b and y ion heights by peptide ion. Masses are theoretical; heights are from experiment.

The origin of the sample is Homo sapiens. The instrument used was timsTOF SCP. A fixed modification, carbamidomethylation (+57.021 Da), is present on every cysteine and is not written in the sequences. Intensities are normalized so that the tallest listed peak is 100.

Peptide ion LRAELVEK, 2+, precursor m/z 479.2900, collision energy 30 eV
341.230 (66)(b3+) 375.224 (70)(y3+) 470.272 (100)(b4+) 488.308 (66)(y4+) 583.356 (89)(b5+) 682.425 (50)(b6+) 688.388 (41)(y6+) 811.467 (39)(b7+)

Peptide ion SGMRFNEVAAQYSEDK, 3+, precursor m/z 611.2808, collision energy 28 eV
385.172 (98)(y6++) 411.682 (91)(b7++) 432.202 (51)(b4+) 478.214 (63)(y4+) 641.278 (51)(y5+) 693.314 (58)(b6+) 769.336 (36)(y6+) 778.871 (63)(y13++) 822.356 (100)(b7+) 840.373 (50)(y7+)
911.411 (47)(y8+) 1010.479 (85)(y9+) 1063.499 (61)(b10+)

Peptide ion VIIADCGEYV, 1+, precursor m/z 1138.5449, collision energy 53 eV
281.150 (9)(y2+) 512.308 (90)(b5+) 627.244 (58)(y5+) 672.339 (44)(b6+) 729.360 (43)(b7+) 742.271 (76)(y6+) 813.308 (100)(y7+) 858.403 (83)(b8+) 926.392 (59)(y8+) 1021.466 (67)(b9+)
1039.476 (54)(y9+)

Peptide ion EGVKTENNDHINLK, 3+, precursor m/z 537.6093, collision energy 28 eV
260.197 (26)(y2+) 312.695 (75)(y5++) 374.240 (31)(y3+) 414.235 (38)(b4+) 484.251 (38)(y8++) 487.324 (45)(y4+) 515.282 (38)(b5+) 548.773 (41)(y9++) 562.752 (45)(b10++) 599.297 (54)(y10++)
619.294 (33)(b11++) 624.383 (35)(y5+) 644.325 (37)(b6+) 663.344 (37)(y11++) 676.315 (100)(b12++) 732.857 (38)(b13++) 739.410 (19)(y6+) 741.389 (50)(y13++) 758.368 (60)(b7+) 853.453 (21)(y7+)
987.438 (17)(b9+)

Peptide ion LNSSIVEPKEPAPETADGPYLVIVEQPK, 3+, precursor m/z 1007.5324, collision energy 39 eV
315.166 (27)(b3+) 372.224 (30)(y3+) 402.198 (26)(b4+) 501.267 (31)(y4+) 515.282 (48)(b5+) 593.348 (31)(y10++) 600.335 (41)(y5+) 614.351 (7)(b6+) 621.858 (51)(y11++) 679.372 (37)(y12++)
713.419 (40)(y6+) 714.890 (44)(y13++) 743.393 (23)(b7+) 746.388 (21)(b14++) 765.414 (100)(y14++) 796.912 (33)(b15++) 812.488 (34)(y7+) 832.430 (35)(b16++) 840.446 (8)(b8+) 878.462 (28)(y16++)
889.944 (40)(b17++) 918.455 (40)(b18++) 925.572 (16)(y8+) 966.981 (40)(b19++) 1097.584 (10)(b10+) 1139.602 (19)(y21++) 1154.589 (40)(b22++) 1185.688 (29)(y10+) 1265.674 (17)(b12+) 1357.736 (11)(y12+)

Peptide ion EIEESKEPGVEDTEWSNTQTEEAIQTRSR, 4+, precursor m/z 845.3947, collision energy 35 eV
243.134 (56)(b2+) 372.177 (37)(b3+) 549.769 (96)(b10++) 588.251 (26)(b5+) 595.810 (5)(y10++) 614.291 (58)(b11++) 659.839 (49)(y11++) 671.804 (100)(b12++) 710.363 (53)(y12++) 722.328 (43)(b13++)
767.384 (38)(y13++) 786.849 (50)(b14++) 810.900 (96)(y14++) 845.389 (76)(b7+) 903.940 (38)(y15++) 923.405 (51)(b16++) 942.441 (41)(b8+) 968.461 (53)(y16++) 999.463 (43)(b9+) 1018.985 (33)(y17++)
1076.499 (64)(y18++) 1098.531 (30)(b10+) 1141.020 (60)(y19++)

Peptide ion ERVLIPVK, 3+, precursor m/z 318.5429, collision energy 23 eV
246.181 (100)(y2+) 286.151 (87)(b2+) 385.219 (49)(b3+) 498.303 (65)(b4+) 611.388 (76)(b5+)

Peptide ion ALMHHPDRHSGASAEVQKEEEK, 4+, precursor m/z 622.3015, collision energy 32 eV
276.155 (79)(y2+) 405.198 (100)(y3+) 453.228 (85)(b4+) 548.267 (94)(b9++) 590.287 (85)(b5+) 662.336 (70)(y5+) 696.336 (74)(y13++) 764.866 (88)(y14++) 790.394 (18)(y6+) 799.368 (67)(b15++)
889.463 (58)(y7+)

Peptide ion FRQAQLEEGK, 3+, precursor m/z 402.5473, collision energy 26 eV
333.177 (78)(y3+) 432.235 (57)(b3+) 437.233 (27)(b7++) 462.219 (47)(y4+) 503.272 (48)(b4+) 529.783 (59)(y9++) 530.265 (48)(b9++) 575.304 (100)(y5+) 631.331 (32)(b5+)

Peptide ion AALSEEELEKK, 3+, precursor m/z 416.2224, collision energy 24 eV
388.213 (45)(y6++) 404.250 (31)(y3+) 452.735 (51)(y7++) 496.251 (100)(y8++) 517.334 (24)(y4+) 552.793 (55)(y9++) 588.311 (46)(y10++) 646.377 (29)(y5+) 775.420 (32)(y6+) 904.462 (28)(y7+)
991.494 (35)(y8+)

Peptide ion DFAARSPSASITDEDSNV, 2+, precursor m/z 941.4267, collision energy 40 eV
232.129 (41)(y2+) 319.161 (71)(y3+) 334.140 (53)(b3+) 405.177 (47)(b4+) 434.188 (83)(y4+) 561.278 (81)(b5+) 563.231 (28)(y5+) 648.310 (72)(b6+) 678.258 (44)(y6+) 745.363 (38)(b7+)
779.305 (100)(y7+) 832.395 (39)(b8+) 892.389 (80)(y8+) 903.432 (36)(b9+) 979.421 (72)(y9+) 990.464 (96)(b10+) 1103.548 (51)(b11+) 1204.596 (44)(b12+) 1319.623 (29)(b13+)

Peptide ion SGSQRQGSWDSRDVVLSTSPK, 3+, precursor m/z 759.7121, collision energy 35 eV
244.166 (69)(y2+) 331.198 (62)(y3+) 351.170 (7)(b7++) 432.245 (69)(y4+) 519.277 (15)(y5+) 594.833 (100)(y11++) 632.361 (52)(y6+) 731.430 (39)(y7+) 773.853 (48)(b14++) 923.446 (71)(b17++)
1017.485 (57)(b19++) 1089.471 (28)(b10+)